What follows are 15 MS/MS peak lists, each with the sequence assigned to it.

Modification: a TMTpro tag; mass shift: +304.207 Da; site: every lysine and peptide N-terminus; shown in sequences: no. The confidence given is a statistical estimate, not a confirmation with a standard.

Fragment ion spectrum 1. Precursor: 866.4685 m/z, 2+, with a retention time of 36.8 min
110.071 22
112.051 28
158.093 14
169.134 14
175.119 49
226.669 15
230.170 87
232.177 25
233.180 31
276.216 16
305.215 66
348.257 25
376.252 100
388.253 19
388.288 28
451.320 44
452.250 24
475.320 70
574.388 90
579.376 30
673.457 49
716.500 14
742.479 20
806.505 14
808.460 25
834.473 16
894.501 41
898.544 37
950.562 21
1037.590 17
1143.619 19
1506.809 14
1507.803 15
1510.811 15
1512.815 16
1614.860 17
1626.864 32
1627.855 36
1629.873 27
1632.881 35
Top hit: M(ox)GWSGSGGLGAK
Est. probability: 90%
Modified residues: oxidation on M1
Bonds covered: 6 of 11
Protein's organism: Homo sapiens
Marked peaks: 305.215 is whole tag, 451.320 is y1, 452.250 is b1, 579.376 is y3, 806.505 is y6, 834.473 is prec-CH4SO²⁺, 950.562 is y8, 1037.590 is y9

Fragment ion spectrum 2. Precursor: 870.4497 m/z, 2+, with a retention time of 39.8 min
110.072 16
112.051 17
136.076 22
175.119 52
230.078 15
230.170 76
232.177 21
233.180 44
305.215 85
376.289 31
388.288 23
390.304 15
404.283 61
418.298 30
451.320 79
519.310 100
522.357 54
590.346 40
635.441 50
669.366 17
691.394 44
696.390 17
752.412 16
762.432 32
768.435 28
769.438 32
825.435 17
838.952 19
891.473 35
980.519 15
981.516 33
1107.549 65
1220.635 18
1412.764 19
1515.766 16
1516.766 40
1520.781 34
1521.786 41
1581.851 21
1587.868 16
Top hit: LYDEM(ox)PPSALQR
Est. probability: 90%
Modified residues: oxidation on M5
Bonds covered: 5 of 11
Protein's organism: Homo sapiens
Marked peaks: 136.076 is Y immonium, 175.119 is y1, 305.215 is whole tag, 390.304 is a1, 418.298 is b1, 696.390 is b3, 768.435 is y7, 825.435 is b4, 980.519 is y9-CH4SO

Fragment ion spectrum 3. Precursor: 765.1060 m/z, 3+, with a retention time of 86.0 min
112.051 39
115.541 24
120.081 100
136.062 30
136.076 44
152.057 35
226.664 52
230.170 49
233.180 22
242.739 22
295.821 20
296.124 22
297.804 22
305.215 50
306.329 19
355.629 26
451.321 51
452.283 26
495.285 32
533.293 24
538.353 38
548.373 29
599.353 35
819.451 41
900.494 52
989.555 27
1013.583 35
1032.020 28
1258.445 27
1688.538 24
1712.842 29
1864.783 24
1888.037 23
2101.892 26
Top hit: FFPFGLVQLSSDLSK
Est. probability: 90%
Modified residues: only the fixed ones
Bonds covered: 6 of 14
Protein's organism: Homo sapiens
Marked peaks: 120.081 is F immonium, 305.215 is whole tag, 451.321 is y1, 452.283 is b1, 538.353 is y2, 599.353 is b2, 900.494 is b5, 1013.583 is b6

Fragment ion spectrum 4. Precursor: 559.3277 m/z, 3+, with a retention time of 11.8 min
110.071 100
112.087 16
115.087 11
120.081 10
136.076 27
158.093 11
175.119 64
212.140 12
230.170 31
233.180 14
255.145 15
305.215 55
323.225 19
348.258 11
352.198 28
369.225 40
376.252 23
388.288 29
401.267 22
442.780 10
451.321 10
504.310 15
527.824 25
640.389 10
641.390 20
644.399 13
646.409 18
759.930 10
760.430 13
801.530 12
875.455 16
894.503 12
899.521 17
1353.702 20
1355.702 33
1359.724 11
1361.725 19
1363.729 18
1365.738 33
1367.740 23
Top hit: AQQQDKPPR
Est. probability: 99%
Modified residues: only the fixed ones
Bonds covered: 6 of 8
Protein's organism: Homo sapiens
Marked peaks: 112.087 is R-NH3 immonium, 158.093 is y1-NH3, 175.119 is y1, 255.145 is y2-NH3, 305.215 is whole tag, 348.258 is a1, 352.198 is y3-NH3, 369.225 is y3, 376.252 is b1, 401.267 is y4²⁺, 504.310 is b2, 760.430 is b4, 801.530 is y4, 875.455 is b5, 899.521 is y5-NH3

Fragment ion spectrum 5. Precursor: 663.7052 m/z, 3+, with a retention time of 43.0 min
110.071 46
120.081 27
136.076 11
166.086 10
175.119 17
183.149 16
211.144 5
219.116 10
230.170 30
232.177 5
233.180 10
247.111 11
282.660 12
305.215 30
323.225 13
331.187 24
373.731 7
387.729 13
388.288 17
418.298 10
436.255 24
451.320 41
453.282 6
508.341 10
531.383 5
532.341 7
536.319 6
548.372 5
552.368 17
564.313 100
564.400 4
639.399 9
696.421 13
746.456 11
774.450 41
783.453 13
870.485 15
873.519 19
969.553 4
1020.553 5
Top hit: MQPLVM(ox)VSSGSTK
Est. probability: 99%
Modified residues: oxidation on M6
Bonds covered: 11 of 12
Protein's organism: Homo sapiens
Marked peaks: 183.149 is int(PL-CO), 211.144 is int(PL), 219.116 is int(VM(ox)-CO), 247.111 is int(VM(ox)), 305.215 is whole tag, 436.255 is b1, 451.320 is y1, 536.319 is a2, 552.368 is y2, 564.313 is b2, 639.399 is y3, 696.421 is y4, 746.456 is a4, 774.450 is b4, 783.453 is y5, 870.485 is y6, 873.519 is b5, 969.553 is y7, 1020.553 is b6

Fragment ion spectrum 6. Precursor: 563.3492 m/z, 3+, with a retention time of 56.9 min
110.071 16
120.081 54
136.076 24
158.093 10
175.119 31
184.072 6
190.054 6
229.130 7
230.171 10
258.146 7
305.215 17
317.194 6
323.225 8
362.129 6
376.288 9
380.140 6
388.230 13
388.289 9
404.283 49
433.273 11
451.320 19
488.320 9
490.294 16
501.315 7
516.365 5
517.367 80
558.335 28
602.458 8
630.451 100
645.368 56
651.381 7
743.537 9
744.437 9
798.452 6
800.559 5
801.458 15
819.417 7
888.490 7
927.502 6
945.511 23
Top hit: VIIIGSGVSGLAAAR
Est. probability: 99%
Modified residues: only the fixed ones
Bonds covered: 13 of 14
Protein's organism: Homo sapiens
Marked peaks: 158.093 is y1-NH3, 175.119 is y1, 229.130 is y2-NH3, 258.146 is int(IGS), 305.215 is whole tag, 317.194 is y3, 376.288 is a1, 388.230 is y4, 404.283 is b1, 501.315 is y5, 517.367 is b2, 558.335 is y6, 602.458 is a3, 630.451 is b3, 645.368 is y7, 743.537 is b4, 744.437 is y8, 800.559 is b5, 801.458 is y9, 888.490 is y10, 927.502 is y11-H2O, 945.511 is y11

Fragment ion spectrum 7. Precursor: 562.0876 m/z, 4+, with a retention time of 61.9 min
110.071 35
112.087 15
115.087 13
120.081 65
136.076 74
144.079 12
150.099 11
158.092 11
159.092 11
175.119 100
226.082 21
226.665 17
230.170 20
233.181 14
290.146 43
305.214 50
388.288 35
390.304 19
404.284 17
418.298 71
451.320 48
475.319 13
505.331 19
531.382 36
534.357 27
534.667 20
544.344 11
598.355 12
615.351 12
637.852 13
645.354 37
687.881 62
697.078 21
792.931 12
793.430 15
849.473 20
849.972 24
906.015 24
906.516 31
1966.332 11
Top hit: IILTARPFRLDLLEDR
Est. probability: 90%
Modified residues: only the fixed ones
Bonds covered: 5 of 15
Protein's organism: Homo sapiens
Marked peaks: 112.087 is R-NH3 immonium, 120.081 is F immonium, 158.092 is y1-NH3, 175.119 is y1, 290.146 is y2, 305.214 is whole tag, 390.304 is a1, 418.298 is b1, 531.382 is b2, 645.354 is y5, 792.931 is y13-NH3²⁺, 793.430 is y13-NH3²⁺ 13C, 849.473 is y14-NH3²⁺, 849.972 is y14-NH3²⁺ 13C, 906.015 is y15-NH3²⁺, 906.516 is y15-NH3²⁺ 13C

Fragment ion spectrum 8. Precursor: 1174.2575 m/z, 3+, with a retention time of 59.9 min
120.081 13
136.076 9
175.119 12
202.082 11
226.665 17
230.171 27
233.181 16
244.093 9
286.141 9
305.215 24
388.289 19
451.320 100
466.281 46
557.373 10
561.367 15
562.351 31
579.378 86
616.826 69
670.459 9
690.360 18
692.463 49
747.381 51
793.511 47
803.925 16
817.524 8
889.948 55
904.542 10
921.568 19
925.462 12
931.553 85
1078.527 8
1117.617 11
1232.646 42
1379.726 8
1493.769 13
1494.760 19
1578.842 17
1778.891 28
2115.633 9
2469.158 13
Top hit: RLLEDGEDFNLGDALDSSNSM(ox)QTIQK
Est. probability: 99%
Modified residues: oxidation on M21
Bonds covered: 13 of 25
Protein's organism: Homo sapiens
Marked peaks: 120.081 is F immonium, 202.082 is int(SN), 244.093 is int(GDA), 286.141 is int(LGD), 305.215 is whole tag, 451.320 is y1, 466.281 is b5²⁺, 557.373 is b2-NH3, 561.367 is y2-H2O, 562.351 is y2-NH3, 579.378 is y2, 616.826 is b8²⁺, 670.459 is b3-NH3, 690.360 is b9²⁺, 692.463 is y3, 747.381 is b10²⁺, 793.511 is y4, 803.925 is b11²⁺, 889.948 is b13²⁺, 904.542 is y5-NH3, 921.568 is y5, 925.462 is b14²⁺, 931.553 is b5, 1117.617 is b7, 1232.646 is b8, 1493.769 is b10, 1778.891 is b13

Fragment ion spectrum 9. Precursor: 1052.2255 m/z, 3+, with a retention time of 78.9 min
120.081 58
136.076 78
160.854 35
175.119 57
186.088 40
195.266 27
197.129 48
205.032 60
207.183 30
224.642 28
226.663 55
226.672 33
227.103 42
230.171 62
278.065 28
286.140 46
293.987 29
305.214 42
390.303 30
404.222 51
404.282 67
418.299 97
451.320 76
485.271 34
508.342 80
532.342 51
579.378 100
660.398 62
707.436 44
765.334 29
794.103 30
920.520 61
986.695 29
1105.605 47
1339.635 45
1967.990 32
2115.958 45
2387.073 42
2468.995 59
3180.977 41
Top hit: VQQM(ox)IGQIDGLISQLEMDQQAGK
Est. probability: 90%
Modified residues: oxidation on M4
Bonds covered: 9 of 22
Protein's organism: Homo sapiens
Marked peaks: 286.140 is int(IDG), 305.214 is whole tag, 404.282 is b1, 451.320 is y1, 508.342 is y2, 532.342 is b2, 579.378 is y3, 660.398 is b3, 707.436 is y4, 920.520 is b5, 1105.605 is b7

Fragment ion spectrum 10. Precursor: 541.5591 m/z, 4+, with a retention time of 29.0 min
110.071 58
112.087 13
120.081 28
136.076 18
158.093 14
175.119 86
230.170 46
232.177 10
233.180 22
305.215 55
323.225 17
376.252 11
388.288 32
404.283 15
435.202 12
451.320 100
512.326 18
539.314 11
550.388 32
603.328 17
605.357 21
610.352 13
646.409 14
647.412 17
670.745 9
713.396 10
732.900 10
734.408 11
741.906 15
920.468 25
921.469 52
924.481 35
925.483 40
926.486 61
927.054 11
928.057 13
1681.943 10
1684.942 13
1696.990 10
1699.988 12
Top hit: AKTNADTDGMVK
Est. probability: 99%
Modified residues: only the fixed ones
Bonds covered: 7 of 11
Protein's organism: Homo sapiens
Marked peaks: 305.215 is whole tag, 376.252 is b1, 451.320 is y1, 512.326 is b4²⁺, 550.388 is y2, 605.357 is b6²⁺, 713.396 is b8²⁺, 732.900 is b9-H2O²⁺, 741.906 is b9²⁺

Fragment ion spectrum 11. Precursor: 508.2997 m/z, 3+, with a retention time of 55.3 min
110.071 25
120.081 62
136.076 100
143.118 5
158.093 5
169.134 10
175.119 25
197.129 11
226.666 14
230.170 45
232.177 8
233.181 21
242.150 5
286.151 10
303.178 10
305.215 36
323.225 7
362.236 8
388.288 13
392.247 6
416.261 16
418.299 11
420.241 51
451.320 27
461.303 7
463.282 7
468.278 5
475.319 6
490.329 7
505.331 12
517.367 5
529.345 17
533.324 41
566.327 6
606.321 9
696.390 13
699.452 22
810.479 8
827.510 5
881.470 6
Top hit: DLYQGLLLQR
Est. probability: 99%
Modified residues: only the fixed ones
Bonds covered: 9 of 9
Protein's organism: Homo sapiens
Marked peaks: 136.076 is Y immonium, 158.093 is y1-NH3, 175.119 is y1, 242.150 is int(LQ), 286.151 is y2-NH3, 303.178 is y2, 305.215 is whole tag, 392.247 is a1, 416.261 is y3, 420.241 is b1, 505.331 is a2, 529.345 is y4, 533.324 is b2, 696.390 is b3, 699.452 is y6, 810.479 is y7-NH3, 827.510 is y7, 881.470 is b5

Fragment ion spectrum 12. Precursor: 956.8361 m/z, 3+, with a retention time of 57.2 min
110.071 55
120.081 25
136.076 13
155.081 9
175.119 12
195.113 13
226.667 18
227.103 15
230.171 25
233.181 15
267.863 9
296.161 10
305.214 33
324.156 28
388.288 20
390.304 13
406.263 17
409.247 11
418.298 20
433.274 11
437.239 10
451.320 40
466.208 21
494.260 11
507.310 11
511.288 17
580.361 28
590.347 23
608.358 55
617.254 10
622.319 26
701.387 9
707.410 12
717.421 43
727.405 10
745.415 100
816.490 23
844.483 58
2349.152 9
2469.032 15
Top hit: TTTHVPPELGQIMDSETFEK
Est. probability: 90%
Modified residues: only the fixed ones
Bonds covered: 7 of 19
Protein's organism: Homo sapiens
Marked peaks: 110.071 is H immonium, 120.081 is F immonium, 195.113 is int(PP), 227.103 is int(PE), 305.214 is whole tag, 324.156 is int(PPE), 406.263 is b1, 437.239 is int(PPEL), 451.320 is y1, 494.260 is int(PPELG), 507.310 is b2, 580.361 is y2, 590.347 is b3-H2O, 608.358 is b3, 622.319 is int(PPELGQ), 717.421 is a4, 727.405 is b4-H2O, 745.415 is b4, 816.490 is a5, 844.483 is b5

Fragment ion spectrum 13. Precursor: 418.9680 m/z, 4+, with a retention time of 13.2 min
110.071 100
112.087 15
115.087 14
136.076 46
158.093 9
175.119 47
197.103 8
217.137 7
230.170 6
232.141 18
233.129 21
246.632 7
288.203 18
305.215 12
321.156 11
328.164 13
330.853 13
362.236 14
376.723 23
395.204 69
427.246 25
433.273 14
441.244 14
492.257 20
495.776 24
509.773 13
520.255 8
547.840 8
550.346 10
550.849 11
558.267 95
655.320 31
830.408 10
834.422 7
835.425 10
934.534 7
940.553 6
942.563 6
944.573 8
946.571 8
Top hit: GAYREHPYGRY
Est. probability: 99%
Modified residues: only the fixed ones
Bonds covered: 7 of 10
Protein's organism: Homo sapiens
Marked peaks: 110.071 is H immonium, 112.087 is R-NH3 immonium, 136.076 is Y immonium, 305.215 is whole tag, 321.156 is y2-NH3, 328.164 is y5²⁺, 362.236 is b1, 376.723 is b4²⁺, 395.204 is y3, 433.273 is b2, 441.244 is b5²⁺, 509.773 is b6²⁺, 520.255 is int(AYRE), 558.267 is y4, 655.320 is y5

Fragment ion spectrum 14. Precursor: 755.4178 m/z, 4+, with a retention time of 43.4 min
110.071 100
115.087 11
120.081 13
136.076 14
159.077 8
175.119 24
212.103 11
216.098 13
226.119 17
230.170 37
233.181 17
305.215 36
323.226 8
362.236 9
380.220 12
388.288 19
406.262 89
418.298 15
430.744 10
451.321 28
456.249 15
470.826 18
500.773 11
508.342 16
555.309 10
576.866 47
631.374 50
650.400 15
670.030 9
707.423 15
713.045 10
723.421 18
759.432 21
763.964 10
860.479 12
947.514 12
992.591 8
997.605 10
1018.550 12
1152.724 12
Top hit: TPQQTSASQQMLNFPDKGK
Est. probability: 99%
Modified residues: only the fixed ones
Bonds covered: 13 of 18
Protein's organism: Homo sapiens
Marked peaks: 120.081 is F immonium, 159.077 is int(SA), 216.098 is int(SQ), 226.119 is int(PQ), 305.215 is whole tag, 406.262 is b1, 451.321 is y1, 470.826 is y3²⁺, 508.342 is y2, 576.866 is y5²⁺, 631.374 is b3, 650.400 is y6²⁺, 707.423 is y7²⁺, 759.432 is b4, 763.964 is y8²⁺, 860.479 is b5, 947.514 is b6, 1018.550 is b7, 1152.724 is y5

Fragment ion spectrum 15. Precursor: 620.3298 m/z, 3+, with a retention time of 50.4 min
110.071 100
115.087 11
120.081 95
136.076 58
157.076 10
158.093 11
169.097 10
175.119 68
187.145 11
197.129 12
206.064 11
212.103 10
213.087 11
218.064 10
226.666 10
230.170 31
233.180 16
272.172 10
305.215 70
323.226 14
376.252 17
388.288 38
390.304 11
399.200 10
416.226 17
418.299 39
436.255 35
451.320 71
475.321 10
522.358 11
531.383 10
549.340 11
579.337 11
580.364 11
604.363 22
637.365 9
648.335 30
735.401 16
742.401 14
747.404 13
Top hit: MPDVEQLYGLHPR
Est. probability: 99%
Modified residues: only the fixed ones
Bonds covered: 7 of 12
Protein's organism: Homo sapiens
Marked peaks: 110.071 is H immonium, 136.076 is Y immonium, 158.093 is y1-NH3, 175.119 is y1, 272.172 is y2, 305.215 is whole tag, 436.255 is b1, 579.337 is y5, 648.335 is b3, 742.401 is y6, 747.404 is b4

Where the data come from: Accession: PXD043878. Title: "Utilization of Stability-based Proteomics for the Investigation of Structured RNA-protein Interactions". The sample was sourced from Homo sapiens. Sample details: strain: LNCaP; material: nuclear lysate. The protease used was trypsin. These are HCD spectra acquired on Orbitrap Exploris 480.